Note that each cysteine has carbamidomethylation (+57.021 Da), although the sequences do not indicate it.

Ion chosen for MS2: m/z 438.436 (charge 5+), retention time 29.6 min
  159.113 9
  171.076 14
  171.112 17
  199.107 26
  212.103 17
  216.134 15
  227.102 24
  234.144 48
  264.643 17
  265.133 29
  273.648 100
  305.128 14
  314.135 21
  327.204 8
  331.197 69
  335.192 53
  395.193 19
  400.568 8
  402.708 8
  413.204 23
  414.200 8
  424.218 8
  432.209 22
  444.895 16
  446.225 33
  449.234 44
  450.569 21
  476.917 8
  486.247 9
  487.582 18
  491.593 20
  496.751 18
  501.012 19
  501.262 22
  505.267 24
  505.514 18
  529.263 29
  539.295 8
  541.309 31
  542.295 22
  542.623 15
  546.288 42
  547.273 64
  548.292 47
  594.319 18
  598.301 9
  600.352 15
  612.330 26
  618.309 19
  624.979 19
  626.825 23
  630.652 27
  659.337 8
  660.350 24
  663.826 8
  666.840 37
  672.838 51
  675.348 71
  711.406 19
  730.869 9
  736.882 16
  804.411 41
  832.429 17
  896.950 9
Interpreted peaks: 234.14 is y2 +SK | 335.19 is y3 +T | 449.23 is y4 +N | 546.29 is y5 +P | 273.65 is y5(2+) | 626.83 is y11(2+) | 675.35 is y12(2+) +P | 450.57 is y12(3+) | 832.43 is y15(2+) +SVQ | 896.95 is y16(2+) +E | 598.30 is y16(3+) | 630.65 is y17(3+) +P | 171.11 is b2 +GI | 612.33 is b6 | 711.41 is b7 +V | 548.29 is b15(3+) | 216.13 is y2-18 | 432.21 is y4-17 | 529.26 is y5-17 | 264.64 is y5-18(2+) | 265.13 is y5-17(2+) | 618.31 is y11-17(2+) | 666.84 is y12-17(2+) | 730.87 is y13-17(2+) | 594.32 is b6-18 | 199.11 is internal PT | 212.10 is internal NP | 227.10 is internal PE | 314.14 is internal PES | 413.20 is internal PESV | 414.20 is internal PTTN
Match: GIKPESVQPHRPTTNPNTSK, probability 99%
Mods: none
Theoretical neutral mass: 2187.1396 Da
Bonds covered: 12 of 19
From protein: Cysteine and glycine-rich protein 2 (CSRP2, Q16527)
Species: Homo sapiens
Measured neutral mass: 2187.144 Da
Residues the ladder does not order: G1-I2, H10-N15, S19-K20

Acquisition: The sample material stems from Homo sapiens. Sample details: strain: HCA2-hTert; material: primary fibroblasts; genotype: wild type; treatment: heavy SILAC labeling (13C6 Arg, 13C6 Lys); time: 4 days of labeling; medium: SILAC MEM with 15% dialyzed FBS; setting: confluent quiescent culture; fraction: 5. Method used for fragmentation: HCD.